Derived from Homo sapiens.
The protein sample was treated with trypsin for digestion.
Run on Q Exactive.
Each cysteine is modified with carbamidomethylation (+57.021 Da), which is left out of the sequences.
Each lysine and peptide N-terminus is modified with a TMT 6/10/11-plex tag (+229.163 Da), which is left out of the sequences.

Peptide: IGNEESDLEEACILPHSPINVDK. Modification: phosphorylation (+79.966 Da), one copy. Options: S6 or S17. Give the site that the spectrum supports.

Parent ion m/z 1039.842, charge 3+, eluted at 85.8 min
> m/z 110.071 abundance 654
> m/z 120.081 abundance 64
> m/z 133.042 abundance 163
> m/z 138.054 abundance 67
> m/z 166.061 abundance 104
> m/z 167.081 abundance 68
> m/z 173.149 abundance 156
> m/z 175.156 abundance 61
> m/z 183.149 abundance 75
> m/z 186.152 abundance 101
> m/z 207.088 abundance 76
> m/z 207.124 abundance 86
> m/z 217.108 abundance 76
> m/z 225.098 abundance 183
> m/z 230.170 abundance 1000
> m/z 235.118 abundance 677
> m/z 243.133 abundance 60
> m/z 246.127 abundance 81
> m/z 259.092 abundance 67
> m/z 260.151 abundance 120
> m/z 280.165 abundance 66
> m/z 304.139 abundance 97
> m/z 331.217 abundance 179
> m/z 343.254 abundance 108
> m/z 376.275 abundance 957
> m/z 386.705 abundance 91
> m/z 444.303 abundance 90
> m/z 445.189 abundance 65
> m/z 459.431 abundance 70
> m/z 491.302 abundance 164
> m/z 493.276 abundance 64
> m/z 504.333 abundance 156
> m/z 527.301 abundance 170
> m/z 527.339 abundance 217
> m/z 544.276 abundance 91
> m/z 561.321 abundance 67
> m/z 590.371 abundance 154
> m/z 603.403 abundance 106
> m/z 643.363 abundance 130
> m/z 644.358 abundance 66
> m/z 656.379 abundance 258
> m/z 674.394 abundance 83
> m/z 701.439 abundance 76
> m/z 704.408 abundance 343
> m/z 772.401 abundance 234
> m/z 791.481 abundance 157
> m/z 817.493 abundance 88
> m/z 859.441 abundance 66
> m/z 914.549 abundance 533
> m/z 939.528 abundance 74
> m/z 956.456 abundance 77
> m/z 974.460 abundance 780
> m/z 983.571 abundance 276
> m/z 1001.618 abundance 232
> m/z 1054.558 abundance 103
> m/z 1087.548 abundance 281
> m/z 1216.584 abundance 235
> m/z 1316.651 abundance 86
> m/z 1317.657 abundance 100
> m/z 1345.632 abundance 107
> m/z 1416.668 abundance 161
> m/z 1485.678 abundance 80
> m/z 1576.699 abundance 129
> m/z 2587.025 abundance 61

b7 at 974.460, b8 at 1087.548 and b9 at 1216.584 can be explained by S17 but not by S6. Site = S17; peptide = IGNEESDLEEACILPHS[Phospho]PINVDK.

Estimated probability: 0.99
Assignments:
230.170 → intact tag
376.275 → y1
974.460 → b7
235.118 → int. PH
110.071 → imm H
914.549 → y6
704.408 → y4
1087.548 → b8
983.571 → y7-H3PO4
1216.584 → b9
772.401 → b5
491.302 → y2
133.042 → imm C(cam)
1416.668 → b11
590.371 → y3
643.363 → b4
1576.699 → b12
343.254 → b1
1345.632 → b10
817.493 → y5
207.124 → int. PH-CO
956.456 → b7-H2O
259.092 → int. EE
859.441 → b6
445.189 → int. ESDL
243.133 → int. LE